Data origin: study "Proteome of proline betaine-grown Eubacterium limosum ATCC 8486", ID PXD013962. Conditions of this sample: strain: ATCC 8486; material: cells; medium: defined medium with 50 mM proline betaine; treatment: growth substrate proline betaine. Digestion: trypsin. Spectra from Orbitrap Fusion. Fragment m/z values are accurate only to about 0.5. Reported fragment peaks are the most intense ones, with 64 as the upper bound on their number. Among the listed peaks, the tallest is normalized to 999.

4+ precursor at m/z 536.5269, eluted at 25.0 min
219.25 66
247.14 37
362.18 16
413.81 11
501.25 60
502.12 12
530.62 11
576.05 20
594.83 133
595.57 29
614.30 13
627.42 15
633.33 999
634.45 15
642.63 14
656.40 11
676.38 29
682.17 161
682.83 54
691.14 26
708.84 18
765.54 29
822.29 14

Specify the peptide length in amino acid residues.
Number of residues: 20.

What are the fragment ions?
mz,ion
501.25,y4
691.14,y13(2+)
594.83,y17(3+)
247.14,b2 +VF
595.57,b12(2+)
765.54,b15(2+) +PEI
219.25,a2
633.33,y18(3+) or y12-H2O(2+)
682.17,y19(3+) or y13-H2O(2+)
502.12,y4 M+1

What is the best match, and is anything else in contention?
VFDGMGRPTDGGPEIIPEKK
Confidence: secure
Also possible: n/a

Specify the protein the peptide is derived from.
V-type ATP synthase beta chain (atpB, A0AAC9QWZ0), residues 89 to 108; number of other genes with the same peptide: 1.

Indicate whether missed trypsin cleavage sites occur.
1: after K19.

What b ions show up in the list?
b2, b12 and b15.